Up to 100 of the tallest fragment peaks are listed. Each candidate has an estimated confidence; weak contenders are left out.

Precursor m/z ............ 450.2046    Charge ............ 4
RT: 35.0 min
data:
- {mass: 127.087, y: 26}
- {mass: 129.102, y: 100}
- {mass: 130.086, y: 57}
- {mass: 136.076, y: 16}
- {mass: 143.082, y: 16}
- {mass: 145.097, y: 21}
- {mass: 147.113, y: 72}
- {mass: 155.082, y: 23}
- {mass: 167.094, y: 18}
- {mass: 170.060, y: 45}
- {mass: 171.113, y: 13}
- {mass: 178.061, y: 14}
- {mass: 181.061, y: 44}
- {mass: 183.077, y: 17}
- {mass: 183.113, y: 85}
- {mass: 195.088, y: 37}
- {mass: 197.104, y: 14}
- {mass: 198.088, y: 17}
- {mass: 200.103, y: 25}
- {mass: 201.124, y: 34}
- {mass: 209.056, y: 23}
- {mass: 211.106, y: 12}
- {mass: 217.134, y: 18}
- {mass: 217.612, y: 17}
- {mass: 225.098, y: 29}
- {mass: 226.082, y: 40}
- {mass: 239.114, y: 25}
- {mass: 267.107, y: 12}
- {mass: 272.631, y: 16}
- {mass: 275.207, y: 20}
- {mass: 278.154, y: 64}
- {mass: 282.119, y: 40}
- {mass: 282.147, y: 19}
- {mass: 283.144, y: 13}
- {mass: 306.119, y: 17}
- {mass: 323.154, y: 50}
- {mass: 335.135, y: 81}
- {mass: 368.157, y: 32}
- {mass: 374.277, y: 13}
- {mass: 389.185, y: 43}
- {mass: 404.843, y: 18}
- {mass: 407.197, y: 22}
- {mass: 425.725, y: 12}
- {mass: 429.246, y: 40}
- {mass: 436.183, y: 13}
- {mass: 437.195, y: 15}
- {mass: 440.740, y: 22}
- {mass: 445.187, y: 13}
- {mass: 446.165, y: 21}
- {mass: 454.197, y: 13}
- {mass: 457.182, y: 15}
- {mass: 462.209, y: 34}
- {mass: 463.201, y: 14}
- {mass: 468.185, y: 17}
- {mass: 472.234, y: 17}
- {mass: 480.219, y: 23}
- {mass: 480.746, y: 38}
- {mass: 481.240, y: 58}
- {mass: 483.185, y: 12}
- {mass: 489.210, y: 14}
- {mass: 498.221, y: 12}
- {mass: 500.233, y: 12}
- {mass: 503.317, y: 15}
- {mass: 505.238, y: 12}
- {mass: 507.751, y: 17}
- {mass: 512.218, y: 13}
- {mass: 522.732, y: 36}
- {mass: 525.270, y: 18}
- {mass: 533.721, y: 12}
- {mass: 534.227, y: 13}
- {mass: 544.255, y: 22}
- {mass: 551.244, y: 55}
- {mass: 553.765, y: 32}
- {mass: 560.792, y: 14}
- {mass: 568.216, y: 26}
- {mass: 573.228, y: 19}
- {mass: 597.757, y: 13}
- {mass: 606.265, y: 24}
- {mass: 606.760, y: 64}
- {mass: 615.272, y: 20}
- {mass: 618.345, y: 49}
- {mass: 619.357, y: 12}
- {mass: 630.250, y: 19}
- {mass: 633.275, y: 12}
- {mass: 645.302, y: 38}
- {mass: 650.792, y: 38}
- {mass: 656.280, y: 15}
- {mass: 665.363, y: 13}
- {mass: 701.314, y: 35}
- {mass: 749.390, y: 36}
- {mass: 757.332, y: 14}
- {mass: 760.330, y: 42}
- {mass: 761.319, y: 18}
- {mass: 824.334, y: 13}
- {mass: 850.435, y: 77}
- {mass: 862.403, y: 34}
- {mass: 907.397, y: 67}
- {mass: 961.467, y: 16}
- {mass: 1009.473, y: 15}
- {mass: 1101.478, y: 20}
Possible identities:
- QNGPTAQGHFDTHEMK (prob. 99%)
Mods: none; Elemental formula: C75H112N24O26S; Theoretical neutral mass: 1796.7900 Da; Precursor error: -0.4 ppm; Matched intensity: 40%; Bond coverage: 13 of 15; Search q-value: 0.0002; Protein: Fumarate reductase, iron-sulfur protein (frdB, D8DXM5); Residues: 14-29; Species: Segatella baroniae; Neutral mass: 1796.789 Da; Residues the ladder does not order: Q1-G3
Ion assignments:
y1-H2O+: 129.102
y1-NH3+: 130.086
y1+: 147.113
b2-H2O+: 225.098
b2-NH3+: 226.082
y4++: 272.631
y2+: 278.154
b3-H2O+: 282.119
y5++: 323.154
THE internal: 368.157
y3-H2O+: 389.185
y3+: 407.197
GHFD internal: 457.182
b5-H2O+: 480.219
DTHE internal: 483.185
y13+++: 500.233
y8++: 522.732
y4+: 544.255
y9++: 551.244
y10-H2O++: 606.265
y10-NH3++: 606.760
y10++: 615.272
y5+: 645.302
y11++: 650.792
y12++: 701.314
y6+: 760.330
y7+: 907.397
y9+: 1101.478

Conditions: Organism: Segatella baroniae B14. Protein cleavage by trypsin. The instrument in this experiment was Q Exactive HF; ions were fragmented by HCD.